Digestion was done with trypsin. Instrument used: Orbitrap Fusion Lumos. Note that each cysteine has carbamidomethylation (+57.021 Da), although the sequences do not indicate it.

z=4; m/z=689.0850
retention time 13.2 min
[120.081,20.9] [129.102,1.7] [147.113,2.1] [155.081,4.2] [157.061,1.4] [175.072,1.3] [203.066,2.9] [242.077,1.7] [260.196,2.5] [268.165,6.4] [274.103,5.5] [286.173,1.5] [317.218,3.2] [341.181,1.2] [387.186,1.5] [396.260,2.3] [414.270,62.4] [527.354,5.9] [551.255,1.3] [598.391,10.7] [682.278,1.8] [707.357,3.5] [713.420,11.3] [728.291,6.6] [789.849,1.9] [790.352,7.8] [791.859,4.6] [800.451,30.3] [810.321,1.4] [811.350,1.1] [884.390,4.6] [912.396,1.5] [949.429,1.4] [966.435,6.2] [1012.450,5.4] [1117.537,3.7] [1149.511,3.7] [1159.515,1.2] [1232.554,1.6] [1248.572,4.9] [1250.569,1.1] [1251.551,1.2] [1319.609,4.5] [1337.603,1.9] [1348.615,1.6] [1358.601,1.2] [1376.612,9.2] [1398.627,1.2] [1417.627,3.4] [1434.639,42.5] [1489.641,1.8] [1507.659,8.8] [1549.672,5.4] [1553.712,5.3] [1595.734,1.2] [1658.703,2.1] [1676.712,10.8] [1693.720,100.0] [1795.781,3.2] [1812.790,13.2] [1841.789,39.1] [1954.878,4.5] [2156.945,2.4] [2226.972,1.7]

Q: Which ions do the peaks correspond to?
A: y1 (147.113) | y2 (260.196) | y3 (317.218) | y4 (414.270) | y5 (527.354) | y6 (598.391) | y7 (713.420) | y8 (800.451) | b7 (682.278) | b9 (966.435) | b13 (1376.612) | b14 (1507.659) | b15++ (789.849) | b16 (1693.720) | b21 (2226.972) | y1-H2O (129.102) | y4-H2O (396.260) | b3-H2O (242.077) | b13-H2O (1358.601) | b14-H2O (1489.641) | b19-NH3++ (1012.450) | a13 (1348.615) | int(PG) (155.081) | int(SD-CO) (175.072) | int(SD) (203.066) | int(IPG) (268.165) | int(SDA) (274.103) | int(LSDA) (387.186) | int(PSTHQ) (551.255) | int(PSTHQR) (707.357) | imm. F (120.081)

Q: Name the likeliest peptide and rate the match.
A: GSDPSTHQRPPSEMADFLSDAIPGLK (prob. 0.99)